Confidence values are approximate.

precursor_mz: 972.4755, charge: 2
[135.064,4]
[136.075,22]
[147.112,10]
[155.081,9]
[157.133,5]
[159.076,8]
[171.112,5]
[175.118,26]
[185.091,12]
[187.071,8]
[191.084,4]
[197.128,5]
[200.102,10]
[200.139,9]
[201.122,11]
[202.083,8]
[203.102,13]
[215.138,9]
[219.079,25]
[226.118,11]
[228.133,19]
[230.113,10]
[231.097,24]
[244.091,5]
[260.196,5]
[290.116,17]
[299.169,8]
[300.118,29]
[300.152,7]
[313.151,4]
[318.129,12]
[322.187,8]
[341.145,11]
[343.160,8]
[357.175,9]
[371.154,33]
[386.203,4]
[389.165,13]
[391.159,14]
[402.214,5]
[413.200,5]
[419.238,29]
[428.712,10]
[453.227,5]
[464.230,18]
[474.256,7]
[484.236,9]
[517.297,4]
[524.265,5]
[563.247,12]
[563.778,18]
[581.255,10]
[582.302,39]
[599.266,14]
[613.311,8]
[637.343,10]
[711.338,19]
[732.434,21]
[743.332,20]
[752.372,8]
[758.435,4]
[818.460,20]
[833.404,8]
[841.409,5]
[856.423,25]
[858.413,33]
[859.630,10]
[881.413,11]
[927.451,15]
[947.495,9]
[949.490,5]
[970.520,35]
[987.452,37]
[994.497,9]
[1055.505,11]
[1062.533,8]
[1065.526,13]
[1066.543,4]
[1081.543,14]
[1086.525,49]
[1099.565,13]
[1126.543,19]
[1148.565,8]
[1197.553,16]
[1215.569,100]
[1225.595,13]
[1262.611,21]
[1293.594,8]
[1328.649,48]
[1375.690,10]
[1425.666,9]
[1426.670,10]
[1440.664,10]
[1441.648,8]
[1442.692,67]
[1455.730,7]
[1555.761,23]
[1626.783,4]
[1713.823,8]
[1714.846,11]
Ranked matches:
1) TESALNIEVEFEYPFR, high, 99%
Elemental formula: C89H130N20O29; Theoretical neutral mass: 1942.9313 Da; Mass error: +2.7 ppm; Backbone bonds with an ion: 14 of 15; Protein: Synaptophysin (Syp, Q62277); Protein's organism: Mus musculus; Residues whose order the peaks leave open: T1-E2
Fragment annotation:
y9: 1215.569
y11: 1442.692
b10: 1086.525
y10: 1328.649
y4: 582.302
y7: 987.452
b4-H2O: 371.154
b8: 858.413
b3-H2O: 300.118
y3: 419.238
y1: 175.118
b2: 231.097
y12: 1555.761
imm(Y): 136.075
y5: 711.338
int(LN): 228.133
y9-H2O: 1197.553
b6-NH3: 599.266
a2: 203.102
b4: 389.165
b3: 318.129
y11-NH3 isotope: 1426.670
int(LN-CO): 200.139
b5-H2O: 484.236
y11-NH3: 1425.666
int(NIE): 357.175
y2: 322.187
int(ALN): 299.169
int(SA): 159.076
y3-NH3: 402.214
int(SALN): 386.203

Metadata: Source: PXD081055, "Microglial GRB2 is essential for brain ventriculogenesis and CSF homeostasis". The sample is from Mus musculus. The sample: material: whole brain; genotype: microglia-specific Grb2 knockout (Cx3cr1-Cre Grb2 fl/fl); health: hydrocephalus. Protein digestion was performed with trypsin. Peptides were fragmented with HCD and the spectra were recorded on Q Exactive Plus.